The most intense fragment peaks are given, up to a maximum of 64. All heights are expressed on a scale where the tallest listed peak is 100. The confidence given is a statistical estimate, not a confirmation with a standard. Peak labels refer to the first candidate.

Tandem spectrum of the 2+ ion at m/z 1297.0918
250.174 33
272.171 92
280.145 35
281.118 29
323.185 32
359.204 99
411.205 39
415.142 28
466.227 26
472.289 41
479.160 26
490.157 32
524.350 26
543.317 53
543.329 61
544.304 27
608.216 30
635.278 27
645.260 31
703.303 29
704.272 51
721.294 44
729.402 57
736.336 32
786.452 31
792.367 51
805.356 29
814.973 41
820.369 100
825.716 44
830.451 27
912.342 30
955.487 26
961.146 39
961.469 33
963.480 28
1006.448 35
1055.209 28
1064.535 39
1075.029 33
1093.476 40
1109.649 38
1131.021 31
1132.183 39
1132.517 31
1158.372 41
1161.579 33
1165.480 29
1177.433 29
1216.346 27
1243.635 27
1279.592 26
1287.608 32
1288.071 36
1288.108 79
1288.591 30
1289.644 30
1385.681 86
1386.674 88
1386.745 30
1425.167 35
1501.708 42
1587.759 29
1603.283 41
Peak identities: y2 (272.171), y3 (359.204), y4 (472.289), y5 (543.329), y6 (729.402), y7 (830.451), y12 (1385.681), y14 (1587.759), y19^2 (1131.021), b5 (608.216), b6 (721.294), b7 (820.369), b8 (1006.448), b9 (1093.476), precursor-H2O^2 (1288.071), precursor-NH3^2 (1288.591), y12 M+1 (1386.674)
Ranked matches:
  (+57.02)-GAFC(+57.02)DLVWSDPEDVDTWAISPR [60%]
  none of these [40%]
Observed mass: 2592.169 Da

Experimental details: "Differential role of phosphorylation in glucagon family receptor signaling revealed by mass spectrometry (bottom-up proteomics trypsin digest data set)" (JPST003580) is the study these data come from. The analysed material came from Homo sapiens. Sample conditions: strain: FreeStyle 293-F; material: cells; treatment: vehicle (DMSO); time: 10 min. Protease for the digest: trypsin.